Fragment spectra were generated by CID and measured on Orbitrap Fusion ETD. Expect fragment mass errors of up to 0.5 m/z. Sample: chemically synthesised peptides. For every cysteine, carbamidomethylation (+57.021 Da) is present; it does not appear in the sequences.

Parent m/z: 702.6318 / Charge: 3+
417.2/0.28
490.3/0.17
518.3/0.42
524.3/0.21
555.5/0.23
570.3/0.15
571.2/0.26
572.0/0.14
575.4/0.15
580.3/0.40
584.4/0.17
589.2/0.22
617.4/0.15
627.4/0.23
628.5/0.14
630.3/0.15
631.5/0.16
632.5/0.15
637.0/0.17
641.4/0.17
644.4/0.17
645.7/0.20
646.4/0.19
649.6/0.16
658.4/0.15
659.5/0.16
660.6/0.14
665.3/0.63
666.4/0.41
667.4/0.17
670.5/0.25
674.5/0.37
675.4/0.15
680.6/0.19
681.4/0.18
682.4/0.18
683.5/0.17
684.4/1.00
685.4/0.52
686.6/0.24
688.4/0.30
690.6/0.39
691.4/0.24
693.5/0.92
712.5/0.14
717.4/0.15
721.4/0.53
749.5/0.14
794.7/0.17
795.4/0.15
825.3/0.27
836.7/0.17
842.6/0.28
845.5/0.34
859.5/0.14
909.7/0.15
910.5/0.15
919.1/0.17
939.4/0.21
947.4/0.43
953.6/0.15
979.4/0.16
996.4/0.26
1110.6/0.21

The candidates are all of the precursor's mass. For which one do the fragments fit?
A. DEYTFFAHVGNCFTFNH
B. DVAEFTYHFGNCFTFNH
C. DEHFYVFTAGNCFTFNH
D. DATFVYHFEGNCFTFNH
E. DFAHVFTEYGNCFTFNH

Which one? E, DFAHVFTEYGNCFTFNH. Matched b and y ions by option: 14 for A, 16 for B, 15 for C, 17 for D and 19 for E.

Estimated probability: 0.99
Explained peaks: 417.2: y3; 518.3: y4; 570.3: b5; 575.4: b10-18^2+; 580.3: y9^2+; 584.4: b10^2+; 641.4: b11^2+; 665.3: y5; 717.4: b6; 721.4: b12^2+; 825.3: y6; 845.5: b14^2+; 919.1: b15^2+; 939.4: y7; 947.4: b8; 996.4: y8; 1110.6: b9